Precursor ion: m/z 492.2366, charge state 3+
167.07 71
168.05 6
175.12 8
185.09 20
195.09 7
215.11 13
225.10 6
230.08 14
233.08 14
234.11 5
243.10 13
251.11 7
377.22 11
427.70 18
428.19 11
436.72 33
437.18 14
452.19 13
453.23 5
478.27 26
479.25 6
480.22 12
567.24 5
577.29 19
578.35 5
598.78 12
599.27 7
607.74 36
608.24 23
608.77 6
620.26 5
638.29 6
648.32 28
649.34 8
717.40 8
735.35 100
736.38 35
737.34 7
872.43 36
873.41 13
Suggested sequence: EMGGDIHSAVTTTR
Estimated confidence: 99%
Modifications: none; Elemental formula: C59H99N19O23S; Theoretical neutral mass: 1473.6882 Da; Share of listed intensity explained: 62%; Bonds covered: 8 of 13; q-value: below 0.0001; Protein match: Nitrogenase iron-molybdenum cofactor biosynthesis protein NifE (nifEN, Q9KJL7)
Identified fragments:
175.12: y1
233.08: a2
243.10: b2-18
377.22: y3
427.70: y8-18^2
436.72: y8^2
478.27: y4
479.25: y4 M+1
577.29: y5
578.35: y5 M+1
598.78: y12-18^2
607.74: y12^2
648.32: y6
649.34: y6 M+1
717.40: y7-18
735.35: y7
736.38: y7 M+1
872.43: y8
873.41: y8 M+1

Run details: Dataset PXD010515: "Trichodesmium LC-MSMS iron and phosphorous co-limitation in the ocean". Origin (species): Trichodesmium erythraeum IMS101. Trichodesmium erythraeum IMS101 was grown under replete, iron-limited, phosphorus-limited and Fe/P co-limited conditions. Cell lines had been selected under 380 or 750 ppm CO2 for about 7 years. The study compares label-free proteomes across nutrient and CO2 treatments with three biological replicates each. Recorded for this sample: strain: IMS101. Proteolysis: trypsin. Data acquired on Orbitrap Fusion. Fragments were measured at unit resolution, so match them within 0.5 m/z.